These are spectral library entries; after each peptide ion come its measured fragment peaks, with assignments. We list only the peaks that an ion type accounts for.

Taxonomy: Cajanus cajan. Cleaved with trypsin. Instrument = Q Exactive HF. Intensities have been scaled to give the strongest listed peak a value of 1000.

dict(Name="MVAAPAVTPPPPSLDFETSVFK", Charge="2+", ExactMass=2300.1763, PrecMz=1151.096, mz_values=[141.102, 147.113, 169.097, 203.121, 231.116, 240.135, 268.165, 294.182, 302.153, 311.172, 345.194, 369.213, 373.191, 510.255, 513.285, 541.280, 683.847, 723.387, 732.375, 780.902, 857.438, 1269.638, 1366.690, 1463.744, 1542.782, 1560.795, 1661.845, 1929.002], intensity_values=[43, 27, 196, 78, 84, 26, 172, 76, 251, 41, 27, 128, 97, 31, 26, 73, 141, 32, 89, 237, 36, 101, 375, 401, 40, 1000, 197, 44], ion=["internal AP-CO", "y1+", "internal AP", "a2+", "b2+", "internal AAP", "internal PAV", "y2+", "b3+", "internal AAPA", "a4+", "internal PAVT", "b4+", "internal PPSLD", "a6+", "b6+", "y12++", "b8-H2O+", "y13++", "y14++", "y7+", "y11+", "y12+", "y13+", "y14-H2O+", "y14+", "y15+", "y18+"])
Probability: 0.99

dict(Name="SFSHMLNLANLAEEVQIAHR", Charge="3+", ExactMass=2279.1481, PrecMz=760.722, mz_values=[175.119, 200.139, 228.135, 312.177, 383.214, 456.722, 465.731, 590.233, 614.812, 624.355, 723.426, 817.368, 852.465, 930.449, 981.511, 1001.486, 1052.548, 1115.536], intensity_values=[518, 165, 152, 171, 386, 111, 145, 129, 217, 546, 454, 343, 389, 396, 1000, 230, 822, 396], ion=["y1+", "internal LN-CO", "internal LN", "y2+", "y3+", "b8-H2O++", "b8++", "b5+", "b11++", "y5+", "y6+", "b7+", "y7+", "b8+", "y8+", "b9+", "y9+", "b10+"])
Probability: 0.99